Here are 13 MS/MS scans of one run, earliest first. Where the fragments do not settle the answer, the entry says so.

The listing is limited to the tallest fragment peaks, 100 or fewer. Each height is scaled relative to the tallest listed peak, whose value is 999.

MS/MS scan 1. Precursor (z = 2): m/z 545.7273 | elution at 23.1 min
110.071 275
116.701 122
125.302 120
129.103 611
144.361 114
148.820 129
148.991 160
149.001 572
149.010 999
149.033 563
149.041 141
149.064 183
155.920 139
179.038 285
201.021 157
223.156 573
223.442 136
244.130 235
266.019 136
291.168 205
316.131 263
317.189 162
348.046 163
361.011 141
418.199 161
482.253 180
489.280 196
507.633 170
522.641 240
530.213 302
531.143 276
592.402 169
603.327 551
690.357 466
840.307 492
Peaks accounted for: 110.071: imm. H; 129.103: y1-H2O; 223.156: a2; 291.168: y3; 840.307: y8
Candidate: HIGTDC(+58.01)DSGK [60%]

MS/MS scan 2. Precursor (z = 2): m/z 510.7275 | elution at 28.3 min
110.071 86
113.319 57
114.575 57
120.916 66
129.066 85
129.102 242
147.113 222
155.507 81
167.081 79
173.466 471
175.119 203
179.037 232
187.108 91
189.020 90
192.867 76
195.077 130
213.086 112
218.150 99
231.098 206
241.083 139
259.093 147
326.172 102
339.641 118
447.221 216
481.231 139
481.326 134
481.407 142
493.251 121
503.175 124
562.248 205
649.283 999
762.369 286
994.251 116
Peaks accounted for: 129.102: y1-H2O; 147.113: y1; 218.150: y2; 231.098: a2; 241.083: b2-H2O; 259.093: b2; 447.221: y4; 562.248: y5; 649.283: y6; 762.369: y7
Candidate: EEISDDNAK [99%]

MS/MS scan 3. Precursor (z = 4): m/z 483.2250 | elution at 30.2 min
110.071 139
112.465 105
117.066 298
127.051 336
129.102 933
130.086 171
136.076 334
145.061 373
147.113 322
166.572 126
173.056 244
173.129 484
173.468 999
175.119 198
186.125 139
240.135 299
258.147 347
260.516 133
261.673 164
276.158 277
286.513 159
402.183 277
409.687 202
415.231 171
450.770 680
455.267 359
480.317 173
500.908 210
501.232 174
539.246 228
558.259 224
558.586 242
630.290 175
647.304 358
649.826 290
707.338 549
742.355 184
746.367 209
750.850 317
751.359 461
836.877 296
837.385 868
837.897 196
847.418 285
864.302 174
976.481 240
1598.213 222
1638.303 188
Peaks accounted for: 110.071: imm. H; 117.066: a2; 127.051: b2-H2O; 129.102: y1-H2O; 130.086: y1-NH3; 145.061: b2; 147.113: y1; 240.135: b3-H2O; 258.147: b3; 276.158: y2; 500.908: y13^3; 539.246: y14^3; 558.259: y15^3; 647.304: y5; 649.826: y11^2; 707.338: y12^2; 746.367: y6; 750.850: y13^2; 751.359: y13^2+i; 836.877: y15^2; 847.418: y7
Candidate: GSLGDSDGKHETVNQEEK [99%]

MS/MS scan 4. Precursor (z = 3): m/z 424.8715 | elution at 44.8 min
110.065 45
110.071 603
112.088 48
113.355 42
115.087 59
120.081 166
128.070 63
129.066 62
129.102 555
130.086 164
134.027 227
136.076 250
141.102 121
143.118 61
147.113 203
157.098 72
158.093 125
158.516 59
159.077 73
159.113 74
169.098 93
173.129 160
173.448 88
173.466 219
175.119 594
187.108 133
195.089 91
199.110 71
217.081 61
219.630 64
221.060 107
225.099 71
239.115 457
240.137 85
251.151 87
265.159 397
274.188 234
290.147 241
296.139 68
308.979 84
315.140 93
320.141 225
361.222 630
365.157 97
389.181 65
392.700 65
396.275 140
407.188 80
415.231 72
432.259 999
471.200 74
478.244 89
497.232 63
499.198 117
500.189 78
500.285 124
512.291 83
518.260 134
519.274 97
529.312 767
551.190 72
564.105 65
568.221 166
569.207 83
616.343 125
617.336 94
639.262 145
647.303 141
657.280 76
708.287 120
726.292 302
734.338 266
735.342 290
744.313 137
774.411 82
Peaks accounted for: 110.071: imm. H; 112.088: imm. R-NH3; 134.027: a1; 141.102: internal PA-CO; 158.093: y1-NH3; 159.077: internal SA; 159.113: internal SV-CO; 169.098: internal PA; 175.119: y1; 187.108: internal SV; 221.060: a2; 225.099: internal HS; 251.151: internal LH; 265.159: y5^2; 274.188: y2; 296.139: internal HSA; 361.222: y3; 415.231: y4-NH3; 432.259: y4; 499.198: b4; 512.291: y5-NH3; 529.312: y5; 568.221: b5-H2O; 616.343: y6; 639.262: b6-H2O; 726.292: b7-H2O; 774.411: y8
Candidate: C(+58.01)SLHSASPASVR [99%]

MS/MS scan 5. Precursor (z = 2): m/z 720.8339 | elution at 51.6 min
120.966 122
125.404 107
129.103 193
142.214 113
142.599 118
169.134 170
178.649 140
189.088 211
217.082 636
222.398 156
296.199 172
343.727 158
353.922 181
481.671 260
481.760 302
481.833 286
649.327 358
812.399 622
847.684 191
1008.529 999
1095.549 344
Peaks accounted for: 189.088: a2; 217.082: b2; 649.327: y6; 812.399: y7; 1008.529: y9; 1095.549: y10
Candidate: SEESPVYSNSSVR [90%]

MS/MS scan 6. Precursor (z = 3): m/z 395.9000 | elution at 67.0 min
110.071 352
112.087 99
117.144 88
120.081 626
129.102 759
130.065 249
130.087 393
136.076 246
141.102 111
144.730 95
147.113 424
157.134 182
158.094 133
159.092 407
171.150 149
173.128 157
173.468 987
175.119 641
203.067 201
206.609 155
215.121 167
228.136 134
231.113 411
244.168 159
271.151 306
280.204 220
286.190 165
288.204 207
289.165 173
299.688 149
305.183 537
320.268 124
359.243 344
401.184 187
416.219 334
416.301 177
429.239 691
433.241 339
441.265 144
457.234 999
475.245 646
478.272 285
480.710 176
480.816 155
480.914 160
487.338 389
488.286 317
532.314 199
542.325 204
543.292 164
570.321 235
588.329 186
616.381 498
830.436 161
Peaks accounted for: 112.087: imm. R-NH3; 129.102: y1-H2O; 130.087: y1-NH3; 147.113: y1; 159.092: imm. W; 244.168: y4^2; 271.151: b2; 286.190: y2-NH3; 299.688: y5-H2O^2; 416.301: y3; 429.239: a3; 433.241: b7-H2O^2; 457.234: b3; 487.338: y4; 542.325: a4; 570.321: b4; 616.381: y5
Candidate: RNWIEALRK [99%]

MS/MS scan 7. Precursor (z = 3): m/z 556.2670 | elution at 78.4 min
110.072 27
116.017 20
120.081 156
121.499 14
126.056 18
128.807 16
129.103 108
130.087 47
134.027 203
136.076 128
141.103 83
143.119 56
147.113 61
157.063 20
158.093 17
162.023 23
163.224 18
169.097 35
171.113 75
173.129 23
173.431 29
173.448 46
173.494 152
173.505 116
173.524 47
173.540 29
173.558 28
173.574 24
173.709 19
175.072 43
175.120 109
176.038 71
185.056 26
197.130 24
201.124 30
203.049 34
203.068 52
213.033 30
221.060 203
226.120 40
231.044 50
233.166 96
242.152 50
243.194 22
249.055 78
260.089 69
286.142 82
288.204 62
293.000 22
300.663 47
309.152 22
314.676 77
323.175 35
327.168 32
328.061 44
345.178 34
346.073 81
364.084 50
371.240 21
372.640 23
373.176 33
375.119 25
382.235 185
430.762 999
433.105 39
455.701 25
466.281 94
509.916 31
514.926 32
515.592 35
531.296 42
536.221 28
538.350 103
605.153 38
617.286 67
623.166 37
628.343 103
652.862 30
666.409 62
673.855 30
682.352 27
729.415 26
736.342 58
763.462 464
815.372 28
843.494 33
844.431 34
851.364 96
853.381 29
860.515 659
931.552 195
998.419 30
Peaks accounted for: 110.072: imm. H; 134.027: a1; 141.103: internal AP-CO; 143.119: internal GL-CO; 158.093: y1-NH3; 169.097: internal AP; 171.113: internal GL; 175.072: internal SD-CO; 175.120: y1; 185.056: internal SD-H2O; 203.068: internal SD; 221.060: a2; 226.120: internal PQ; 231.044: b2-H2O; 242.152: internal GLA; 249.055: b2; 260.089: internal SDG; 286.142: internal DGL; 288.204: y2; 323.175: internal PPQ; 346.073: b3-H2O; 364.084: b3; 373.176: internal SDGL; 375.119: internal DSDG; 382.235: y6^2; 430.762: y7^2; 433.105: b4-H2O; 466.281: y8^2; 538.350: y4; 605.153: b6-H2O; 623.166: b6; 666.409: y5; 763.462: y6; 843.494: y7-NH3; 860.515: y7; 931.552: y8
Candidate: C(+58.01)SDSDGLAPPQHLIR [99%]

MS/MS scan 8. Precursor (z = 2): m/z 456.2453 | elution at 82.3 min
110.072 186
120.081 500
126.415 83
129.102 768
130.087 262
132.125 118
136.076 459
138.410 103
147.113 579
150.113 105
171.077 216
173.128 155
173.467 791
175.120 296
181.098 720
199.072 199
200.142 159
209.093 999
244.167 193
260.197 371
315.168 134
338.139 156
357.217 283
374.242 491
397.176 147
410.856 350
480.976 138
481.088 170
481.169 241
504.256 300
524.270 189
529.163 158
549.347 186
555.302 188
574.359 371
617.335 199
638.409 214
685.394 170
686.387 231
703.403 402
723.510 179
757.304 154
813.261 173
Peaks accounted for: 129.102: y1-H2O; 130.087: y1-NH3; 147.113: y1; 181.098: a2; 209.093: b2; 244.167: y4^2; 260.197: y2; 315.168: internal SIN; 338.139: b3; 357.217: y3-NH3; 374.242: y3; 574.359: y5; 685.394: y6-H2O; 703.403: y6
Candidate: (-17.03)-QPESINLK [99%]

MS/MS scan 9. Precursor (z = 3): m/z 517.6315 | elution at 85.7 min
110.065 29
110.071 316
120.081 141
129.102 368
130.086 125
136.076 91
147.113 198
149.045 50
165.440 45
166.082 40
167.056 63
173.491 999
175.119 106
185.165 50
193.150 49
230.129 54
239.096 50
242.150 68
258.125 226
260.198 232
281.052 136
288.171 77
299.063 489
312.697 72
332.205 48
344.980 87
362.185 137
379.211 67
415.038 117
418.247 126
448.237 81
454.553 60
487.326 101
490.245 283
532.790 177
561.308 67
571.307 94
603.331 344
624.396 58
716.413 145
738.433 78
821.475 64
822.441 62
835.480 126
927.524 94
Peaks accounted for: 110.071: imm. H; 129.102: y1-H2O; 130.086: y1-NH3; 147.113: y1; 312.697: y5^2; 362.185: b3; 379.211: internal LHQ; 418.247: y7^2; 487.326: y4; 490.245: b4; 532.790: b9^2; 603.331: b5; 624.396: y5; 716.413: b6; 738.433: y6; 835.480: y7; 927.524: b8
Candidate: (-17.03)-QLHQLLPNHVLQK [98%]

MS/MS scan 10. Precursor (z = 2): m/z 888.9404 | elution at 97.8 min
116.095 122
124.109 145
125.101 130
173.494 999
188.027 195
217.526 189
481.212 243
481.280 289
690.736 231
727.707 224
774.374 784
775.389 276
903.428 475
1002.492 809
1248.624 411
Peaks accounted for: 774.374: y7; 775.389: b7; 903.428: y8; 1002.492: y9; 1248.624: y11
Candidate: EASLQFVVEPSEATNR [90%]

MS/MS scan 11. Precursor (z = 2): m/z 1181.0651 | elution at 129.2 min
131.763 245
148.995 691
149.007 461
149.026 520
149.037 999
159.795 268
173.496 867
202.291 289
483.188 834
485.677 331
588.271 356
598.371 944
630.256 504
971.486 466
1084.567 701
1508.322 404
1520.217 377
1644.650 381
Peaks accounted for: 483.188: b4; 598.371: y5; 630.256: b5; 971.486: y8; 1084.567: y9
Candidate: (-17.03)-QQQDFSASSTTILDEEPIVNR [90%]

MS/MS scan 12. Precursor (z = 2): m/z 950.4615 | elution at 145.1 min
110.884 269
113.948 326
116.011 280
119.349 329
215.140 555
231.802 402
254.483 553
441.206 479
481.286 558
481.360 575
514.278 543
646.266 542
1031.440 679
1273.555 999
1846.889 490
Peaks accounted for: 514.278: b5; 646.266: y4; 1031.440: y7; 1273.555: y9
Candidate: LALTDILEQEQC(+58.01)FYR [90%]

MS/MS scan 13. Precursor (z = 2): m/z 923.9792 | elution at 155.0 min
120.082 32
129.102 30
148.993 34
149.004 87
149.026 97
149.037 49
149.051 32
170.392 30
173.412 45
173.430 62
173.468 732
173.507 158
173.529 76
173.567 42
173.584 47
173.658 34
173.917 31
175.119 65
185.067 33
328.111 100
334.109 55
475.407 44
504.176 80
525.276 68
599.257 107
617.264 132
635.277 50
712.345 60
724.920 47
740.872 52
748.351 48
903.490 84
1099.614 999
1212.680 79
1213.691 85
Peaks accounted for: 120.082: imm. F; 175.119: y1; 334.109: b3; 504.176: b5-H2O; 617.264: b6-H2O; 635.277: b6; 748.351: b7; 903.490: y7; 1099.614: y9; 1212.680: y10; 1213.691: y10+i
Candidate: C(+58.01)TATSLIPVGPIQWFR [90%]

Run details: Sampled organism(s): Homo sapiens. Sample details: material: immortalized podocytes, streptavidin pulldown; treatment: BioID bait Rac1; genotype: wild type. Protein digestion was performed with trypsin. Run on Orbitrap Fusion.